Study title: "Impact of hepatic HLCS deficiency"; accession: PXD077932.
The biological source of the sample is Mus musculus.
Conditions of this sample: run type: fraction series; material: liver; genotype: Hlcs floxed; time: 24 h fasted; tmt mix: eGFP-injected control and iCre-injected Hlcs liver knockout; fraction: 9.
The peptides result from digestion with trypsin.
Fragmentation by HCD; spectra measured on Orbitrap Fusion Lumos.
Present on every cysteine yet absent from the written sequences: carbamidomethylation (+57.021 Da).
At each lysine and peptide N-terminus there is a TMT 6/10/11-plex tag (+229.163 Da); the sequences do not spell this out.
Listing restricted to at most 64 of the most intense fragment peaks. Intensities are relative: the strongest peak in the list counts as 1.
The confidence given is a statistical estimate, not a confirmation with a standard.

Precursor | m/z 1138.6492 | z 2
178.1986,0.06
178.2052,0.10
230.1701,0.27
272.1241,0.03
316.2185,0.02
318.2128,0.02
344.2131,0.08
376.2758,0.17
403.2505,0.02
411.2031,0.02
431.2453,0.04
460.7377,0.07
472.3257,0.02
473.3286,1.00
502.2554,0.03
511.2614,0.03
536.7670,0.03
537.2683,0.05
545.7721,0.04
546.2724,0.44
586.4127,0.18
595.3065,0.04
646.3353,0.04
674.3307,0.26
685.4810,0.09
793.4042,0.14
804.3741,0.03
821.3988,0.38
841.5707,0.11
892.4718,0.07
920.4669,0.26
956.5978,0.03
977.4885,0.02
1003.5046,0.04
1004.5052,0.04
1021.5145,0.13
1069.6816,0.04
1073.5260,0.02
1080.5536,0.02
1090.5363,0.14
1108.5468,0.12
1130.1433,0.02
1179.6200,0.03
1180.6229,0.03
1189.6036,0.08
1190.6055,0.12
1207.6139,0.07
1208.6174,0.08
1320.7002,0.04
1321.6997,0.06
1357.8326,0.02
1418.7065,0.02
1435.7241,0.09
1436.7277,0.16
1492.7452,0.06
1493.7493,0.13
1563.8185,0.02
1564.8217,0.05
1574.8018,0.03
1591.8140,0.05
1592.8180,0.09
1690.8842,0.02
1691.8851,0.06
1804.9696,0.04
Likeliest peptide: NSDQFVTSVLDGVVLPK [near certain, 99%]
Elemental formula: C97[13C]8H172N22[15N]2O31
Theoretical neutral mass: 2275.2829 Da
Explained intensity: 84%
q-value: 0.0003
Organism: Mus musculus
Fragment annotation: tag ion = 230.1701, int. DGV = 272.1241, a1 = 316.2185, b1 = 344.2131, y1 = 376.2758, a2 = 403.2505, b2 = 431.2453, y2 = 473.3286, b3 = 546.2724, y3 = 586.4127, a4 = 646.3353, b4 = 674.3307, y4 = 685.4810, a5 = 793.4042, b5-NH3 = 804.3741, b5 = 821.3988, y6 = 841.5707, a6 = 892.4718, b6 = 920.4669, y7 = 956.5978, b7-H2O = 1003.5046, b7-H2O isotope = 1004.5052, b7 = 1021.5145, y8 = 1069.6816, a8 = 1080.5536, b8-H2O = 1090.5363, b8 = 1108.5468, precursor-NH3++ = 1130.1433, a9 = 1179.6200, a9 isotope = 1180.6229, b9-H2O = 1189.6036, b9 = 1207.6139, b9 isotope = 1208.6174, b10 = 1320.7002, b10 isotope = 1321.6997, b11-NH3 = 1418.7065, b11 = 1435.7241, b11 isotope = 1436.7277, b12 = 1492.7452, a13 = 1563.8185, b13-NH3 = 1574.8018, b13 = 1591.8140, b13 isotope = 1592.8180, b14 = 1690.8842